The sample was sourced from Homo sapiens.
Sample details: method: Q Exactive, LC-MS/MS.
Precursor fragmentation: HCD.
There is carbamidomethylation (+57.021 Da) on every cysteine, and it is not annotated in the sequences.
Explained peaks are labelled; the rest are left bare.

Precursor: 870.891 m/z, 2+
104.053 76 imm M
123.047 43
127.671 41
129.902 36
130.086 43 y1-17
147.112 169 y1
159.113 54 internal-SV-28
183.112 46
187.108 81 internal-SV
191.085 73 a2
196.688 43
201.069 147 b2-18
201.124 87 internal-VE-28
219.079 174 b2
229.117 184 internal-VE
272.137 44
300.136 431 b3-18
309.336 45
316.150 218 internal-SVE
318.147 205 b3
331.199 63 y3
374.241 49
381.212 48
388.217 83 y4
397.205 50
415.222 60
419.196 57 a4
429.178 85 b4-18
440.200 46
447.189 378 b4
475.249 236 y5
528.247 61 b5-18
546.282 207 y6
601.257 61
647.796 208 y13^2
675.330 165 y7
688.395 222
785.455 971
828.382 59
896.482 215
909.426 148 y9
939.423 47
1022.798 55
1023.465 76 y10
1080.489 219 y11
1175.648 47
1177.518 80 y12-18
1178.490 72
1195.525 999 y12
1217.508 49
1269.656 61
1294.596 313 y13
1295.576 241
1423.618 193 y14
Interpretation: MSVEVDGNSFEASGPSK, firm
PTMs: none
Elemental formula: C72H113N19O29S
Bond coverage: 13 of 16
Order not fixed by the main ion series: M1-S2, S9-F10, P15-S16